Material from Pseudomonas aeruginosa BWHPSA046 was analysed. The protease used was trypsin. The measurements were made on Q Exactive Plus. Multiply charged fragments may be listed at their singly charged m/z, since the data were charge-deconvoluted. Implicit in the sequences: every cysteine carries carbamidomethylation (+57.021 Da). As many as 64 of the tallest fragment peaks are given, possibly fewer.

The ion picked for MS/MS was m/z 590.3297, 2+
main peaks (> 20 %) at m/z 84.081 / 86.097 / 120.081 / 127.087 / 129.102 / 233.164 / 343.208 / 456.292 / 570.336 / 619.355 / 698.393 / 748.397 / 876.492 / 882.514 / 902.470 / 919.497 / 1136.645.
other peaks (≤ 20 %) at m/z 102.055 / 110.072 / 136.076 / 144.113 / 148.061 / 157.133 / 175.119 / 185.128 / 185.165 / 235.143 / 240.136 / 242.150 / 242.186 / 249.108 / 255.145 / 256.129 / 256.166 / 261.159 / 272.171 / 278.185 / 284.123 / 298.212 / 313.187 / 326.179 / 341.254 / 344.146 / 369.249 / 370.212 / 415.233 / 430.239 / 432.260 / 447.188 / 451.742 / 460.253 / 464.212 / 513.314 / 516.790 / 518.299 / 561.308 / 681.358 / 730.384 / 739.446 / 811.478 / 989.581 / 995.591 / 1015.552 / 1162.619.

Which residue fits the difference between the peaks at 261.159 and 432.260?
The spacing of 171.101 matches lysine (K) with carbamylation, whose residue mass is 171.101.

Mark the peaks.
233.164 a2
748.397 y6
902.470 y7-NH3
619.355 y5
120.081 immonium F
86.097 immonium L/I
919.497 y7
456.292 y4
343.208 y3
261.159 b2
272.171 y2
185.128 LA internal
175.119 y1
255.145 y2-NH3
157.133 LA-CO internal
136.076 immonium Y
432.260 b3
1015.552 y8-NH3
460.253 y7(2+)
730.384 y6-H2O
415.233 b3-NH3
516.790 y8(2+)
451.742 y7-NH3(2+)
326.179 y3-NH3
561.308 b4
102.055 immonium E
464.212 K[+43.0058]EY internal

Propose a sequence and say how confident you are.
FIK[+43.0058]EYLAPR
Certainty: fairly confident, 90%

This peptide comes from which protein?
PrkA AAA domain protein (CAZ10_18930, A0A072ZDF1), residues 466 to 474; it is shared, with other genes numbering 3.

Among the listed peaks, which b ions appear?
b2, b3 and b4.

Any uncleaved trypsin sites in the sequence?
None.

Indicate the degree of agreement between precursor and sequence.
Using the theoretical m/z of 590.3297, one obtains an error of 0.0 ppm.